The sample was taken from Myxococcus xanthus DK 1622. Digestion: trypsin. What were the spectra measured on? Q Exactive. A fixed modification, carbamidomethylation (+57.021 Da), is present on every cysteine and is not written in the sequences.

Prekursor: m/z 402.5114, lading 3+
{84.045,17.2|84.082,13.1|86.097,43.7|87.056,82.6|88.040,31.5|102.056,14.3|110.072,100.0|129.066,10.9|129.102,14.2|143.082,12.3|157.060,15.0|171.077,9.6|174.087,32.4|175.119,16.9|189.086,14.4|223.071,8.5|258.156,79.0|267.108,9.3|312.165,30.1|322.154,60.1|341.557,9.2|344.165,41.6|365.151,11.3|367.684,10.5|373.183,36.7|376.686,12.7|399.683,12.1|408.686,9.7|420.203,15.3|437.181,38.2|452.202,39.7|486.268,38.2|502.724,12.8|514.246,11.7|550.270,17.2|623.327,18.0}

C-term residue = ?
R, arginine.

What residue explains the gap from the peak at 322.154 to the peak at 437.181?
Gap 115.027: aspartate (D), residue mass 115.027.

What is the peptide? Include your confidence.
1. NSTSEHIDM(ox)R: 99%

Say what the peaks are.
110.072  imm H
87.056  a1
258.156  y2-CH4SO
322.154  y2
86.097  imm L/I
344.165  y5++
452.202  y7++
437.181  y3
486.268  y4-CH4SO
373.183  y3-CH4SO
174.087  a2
88.040  imm D
312.165  y5-CH4SO++
623.327  y5-CH4SO
550.270  y4
84.045  imm E-H2O
175.119  y1
420.203  y7-CH4SO++
189.086  internal ST
102.056  imm E
502.724  y8++
376.686  y6-CH4SO++
399.683  y6-H2O++
408.686  y6++
171.077  internal ST-H2O
267.108  internal EH

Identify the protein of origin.
Penicillin-binding protein activator LpoB (MXAN_5684, Q1D0K1), residues 84 to 93.